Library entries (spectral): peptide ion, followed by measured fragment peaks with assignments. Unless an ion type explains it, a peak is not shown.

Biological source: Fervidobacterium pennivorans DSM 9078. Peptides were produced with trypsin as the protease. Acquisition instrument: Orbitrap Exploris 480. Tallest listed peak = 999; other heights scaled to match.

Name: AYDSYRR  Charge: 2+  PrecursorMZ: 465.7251
136.076 | 916 immonium Y
175.119 | 536 y1
207.113 | 871 a2
235.108 | 139 b2
279.097 | 60 int(YD)
291.161 | 999 y4++
348.675 | 124 y5++
350.134 | 61 b3
421.696 | 44 y6-NH3++
430.206 | 198 y6++
456.720 | 72 precursor-H2O++
457.216 | 58 precursor-NH3++
477.257 | 56 y3-NH3
564.288 | 223 y4-NH3
581.313 | 68 y4
678.328 | 46 y5-H2O
679.315 | 565 y5-NH3
696.341 | 121 y5
756.331 | 86 b6
842.381 | 155 y6-NH3
Conf.: high, 95%

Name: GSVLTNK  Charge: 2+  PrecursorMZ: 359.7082
129.102 | 999 y1-H2O
130.086 | 332 y1-NH3
145.061 | 35 b2
147.113 | 985 y1
216.134 | 82 a3
226.119 | 66 b3-H2O
244.131 | 34 b3
261.157 | 60 y2
362.202 | 81 y3
457.276 | 25 y4-H2O
458.263 | 37 b5
475.287 | 112 y4
574.354 | 31 y5
Conf.: very high, 98%